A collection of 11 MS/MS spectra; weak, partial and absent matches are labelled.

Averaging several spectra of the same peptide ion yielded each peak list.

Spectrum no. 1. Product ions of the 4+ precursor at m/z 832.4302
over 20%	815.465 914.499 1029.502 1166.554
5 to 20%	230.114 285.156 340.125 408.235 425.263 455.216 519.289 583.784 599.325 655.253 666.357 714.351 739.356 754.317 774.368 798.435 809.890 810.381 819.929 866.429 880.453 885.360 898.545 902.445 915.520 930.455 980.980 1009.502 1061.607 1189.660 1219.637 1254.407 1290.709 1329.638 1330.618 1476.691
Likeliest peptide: ATGMTDADFGKPIIAVVN[+0.9840]SFTQFVPGHVHLR
Confidence: 60%
Close rivals: other, 40%
Assigned peaks:
230.114	b3
408.235	y7++
425.263	y3
798.435	y7-NH3
815.465	y7
1061.607	y9
1189.660	y10
1290.709	y11

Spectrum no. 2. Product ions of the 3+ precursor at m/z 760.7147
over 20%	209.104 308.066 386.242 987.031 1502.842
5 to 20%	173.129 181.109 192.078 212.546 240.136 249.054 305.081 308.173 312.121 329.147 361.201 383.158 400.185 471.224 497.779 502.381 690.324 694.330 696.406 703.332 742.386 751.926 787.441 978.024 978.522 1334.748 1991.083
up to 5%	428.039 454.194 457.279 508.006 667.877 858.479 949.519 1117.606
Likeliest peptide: AQAEAEGLDKIFIEAGFEWR
Confidence: 60%
Close rivals: other, 40%
Assigned peaks:
361.201	y2
383.158	b4-NH3
400.185	b4
454.194	b5-NH3
471.224	b5
694.330	y5

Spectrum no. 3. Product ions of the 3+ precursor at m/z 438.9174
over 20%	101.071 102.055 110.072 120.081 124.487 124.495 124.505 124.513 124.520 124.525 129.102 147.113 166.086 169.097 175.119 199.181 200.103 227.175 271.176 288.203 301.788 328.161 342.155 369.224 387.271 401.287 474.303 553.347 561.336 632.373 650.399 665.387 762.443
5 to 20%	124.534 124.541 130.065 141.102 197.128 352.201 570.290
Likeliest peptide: AQQIELASSVIR
Confidence: 99%
Taxon: Escherichia coli
Assigned peaks:
101.071	immonium Q
102.055	immonium E
175.119	y1
200.103	b2
271.176	y2-NH3
288.203	y2
328.161	b3
387.271	y3
474.303	y4
561.336	y5
570.290	b5
632.373	y6

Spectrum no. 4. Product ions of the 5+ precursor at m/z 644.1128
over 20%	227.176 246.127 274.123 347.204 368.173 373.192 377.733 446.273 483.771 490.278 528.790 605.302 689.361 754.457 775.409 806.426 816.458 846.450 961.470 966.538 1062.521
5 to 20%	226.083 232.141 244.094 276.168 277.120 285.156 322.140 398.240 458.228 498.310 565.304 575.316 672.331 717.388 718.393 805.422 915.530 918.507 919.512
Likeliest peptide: C[+57.0215]LVMEQMGLVVEAHHHEVATAGQNEVATR
Confidence: 90%
Taxon: Escherichia coli
Assigned peaks:
246.127	a2
274.123	b2
276.168	y2
347.204	y3
373.192	b3
446.273	y4
575.316	y5
672.331	y6-NH3
689.361	y6

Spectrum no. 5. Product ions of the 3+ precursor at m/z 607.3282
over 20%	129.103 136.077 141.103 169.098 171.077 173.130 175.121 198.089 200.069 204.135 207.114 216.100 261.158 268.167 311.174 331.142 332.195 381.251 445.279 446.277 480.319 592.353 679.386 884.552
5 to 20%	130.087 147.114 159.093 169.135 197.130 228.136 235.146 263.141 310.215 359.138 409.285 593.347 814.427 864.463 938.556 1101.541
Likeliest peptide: APVIVQFSNGGASFIAGKG
Confidence: 99%
Taxon: Escherichia coli
Assigned peaks:
141.103	a2
169.098	b2
169.135	internal PV-CO
197.130	internal PV
198.089	internal GAS-H2O
204.135	y2
216.100	internal GAS
228.136	internal VQ
261.158	y3
268.167	b3
310.215	internal PVI
332.195	y4
381.251	b4
409.285	internal PVIV
445.279	y5
446.277	y5 isotope
480.319	b5
592.353	y6
593.347	y6 isotope
679.386	y7
864.463	y10

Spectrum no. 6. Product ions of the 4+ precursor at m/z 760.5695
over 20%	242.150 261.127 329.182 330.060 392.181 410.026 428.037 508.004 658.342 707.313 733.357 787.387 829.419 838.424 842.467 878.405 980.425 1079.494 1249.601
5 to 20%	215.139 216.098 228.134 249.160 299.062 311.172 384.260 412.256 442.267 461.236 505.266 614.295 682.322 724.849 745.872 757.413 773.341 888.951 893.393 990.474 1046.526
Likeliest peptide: C[+57.0215]QGDS[+79.9663]GGPVVC[+57.0215]S[+79.9663]GKLQGIVSWGSGC[+57.0215]AQK
Confidence: 90%
Assigned peaks:
311.172	internal GGPV
329.182	y3-NH3
412.256	internal LQGI
707.313	y7
745.872	y14++
829.419	y16-H2O++
838.424	y16++
893.393	y8
980.425	y9
1079.494	y10
1249.601	y12

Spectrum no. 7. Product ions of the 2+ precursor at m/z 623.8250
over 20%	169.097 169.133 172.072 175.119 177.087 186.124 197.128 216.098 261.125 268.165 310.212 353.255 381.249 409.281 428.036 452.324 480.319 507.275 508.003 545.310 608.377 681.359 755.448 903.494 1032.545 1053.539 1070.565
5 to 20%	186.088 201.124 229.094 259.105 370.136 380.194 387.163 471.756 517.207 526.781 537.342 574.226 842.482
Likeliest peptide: APVIVQFSNGGAS
Confidence: 99%
Taxon: Escherichia coli
Assigned peaks:
169.097	b2
177.087	y2
186.088	internal GGA
216.098	y3-H2O
229.094	internal NGG
259.105	internal SNG
268.165	b3
310.212	internal PVI
353.255	a4
381.249	b4
387.163	y5-H2O
409.281	internal PVIV
452.324	a5
480.319	b5
537.342	internal PVIVQ
608.377	b6
755.448	b7
842.482	b8
1053.539	b11-NH3
1070.565	b11

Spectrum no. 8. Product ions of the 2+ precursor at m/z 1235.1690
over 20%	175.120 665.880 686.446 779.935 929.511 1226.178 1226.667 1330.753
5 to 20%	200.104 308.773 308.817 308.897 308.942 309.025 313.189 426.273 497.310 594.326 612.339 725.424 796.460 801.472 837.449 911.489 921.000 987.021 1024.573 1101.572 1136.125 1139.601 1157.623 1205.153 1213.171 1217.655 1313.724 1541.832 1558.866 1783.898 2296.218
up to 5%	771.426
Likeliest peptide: AQLLADLADLDVLSTEDLKNRR
Confidence: 99%
Taxon: Escherichia coli
Assigned peaks:
175.120	y1
200.104	b2
313.189	b3
426.273	b4
497.310	b5
594.326	b6-H2O
612.339	b6
665.880	y11++
686.446	y5
725.424	b7
771.426	y13-NH3++
779.935	y13++
796.460	b8
801.472	y6
837.449	y14++
911.489	b9
921.000	y16-NH3++
929.511	y16++
987.021	y17++
1024.573	b10
1101.572	y9-NH3
1139.601	b11
1226.178	precursor-H2O++
1226.667	precursor-NH3++
1313.724	y11-NH3
1330.753	y11
1541.832	y13-NH3
1558.866	y13
1783.898	b17

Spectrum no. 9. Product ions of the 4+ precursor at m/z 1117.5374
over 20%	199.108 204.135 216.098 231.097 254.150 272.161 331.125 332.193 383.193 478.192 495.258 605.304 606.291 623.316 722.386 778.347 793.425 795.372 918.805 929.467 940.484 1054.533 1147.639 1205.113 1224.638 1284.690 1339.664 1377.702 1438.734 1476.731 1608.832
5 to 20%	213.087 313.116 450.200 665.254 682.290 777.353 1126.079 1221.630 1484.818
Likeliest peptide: C[+57.0215]QEVIDRC[+57.0215]WQLGDANPILFIHDVGAGGLSNAMPELVSDGGR
Confidence: 60%
Close rivals: other, 40%
Assigned peaks:
623.316	y12++
929.467	y9

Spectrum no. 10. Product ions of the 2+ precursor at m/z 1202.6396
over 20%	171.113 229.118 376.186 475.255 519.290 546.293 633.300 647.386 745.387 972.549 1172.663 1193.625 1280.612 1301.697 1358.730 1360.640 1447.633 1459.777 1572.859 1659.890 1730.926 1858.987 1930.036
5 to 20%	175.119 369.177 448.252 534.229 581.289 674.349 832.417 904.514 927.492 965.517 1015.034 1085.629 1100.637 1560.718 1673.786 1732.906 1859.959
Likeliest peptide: DLFVAQASLTGESLPVEKAATTR
Confidence: 99%
Taxon: Escherichia coli
Assigned peaks:
171.113	internal VA
175.119	y1
229.118	b2
376.186	b3
448.252	y4
475.255	b4
519.290	y5
546.293	b5
647.386	y6
674.349	b6
745.387	b7
832.417	b8
927.492	b9-H2O
965.517	y19++
972.549	y9
1085.629	y10
1172.663	y11
1193.625	precursor-H2O++
1301.697	y12
1358.730	y13
1459.777	y14
1572.859	y15
1659.890	y16
1730.926	y17
1858.987	y18
1930.036	y19

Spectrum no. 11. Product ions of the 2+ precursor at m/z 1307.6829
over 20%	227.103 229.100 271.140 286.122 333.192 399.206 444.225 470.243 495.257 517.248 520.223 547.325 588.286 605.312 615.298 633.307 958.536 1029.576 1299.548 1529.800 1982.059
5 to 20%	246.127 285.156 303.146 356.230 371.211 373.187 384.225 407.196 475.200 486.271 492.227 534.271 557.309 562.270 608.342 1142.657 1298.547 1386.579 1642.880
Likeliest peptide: AYGPMLPELLGGSADLAPSNLTIWK
Confidence: 90%
Taxon: Escherichia coli
Assigned peaks:
286.122	internal GPM
333.192	y2
399.206	internal GPML
492.227	a5
520.223	b5
547.325	y4
605.312	a6
615.298	b6-H2O
633.307	b6
958.536	y8
1029.576	y9
1142.657	y10
1529.800	y15
1642.880	y16
1982.059	y19

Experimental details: organism=Escherichia coli. Fragmentation was carried out by HCD.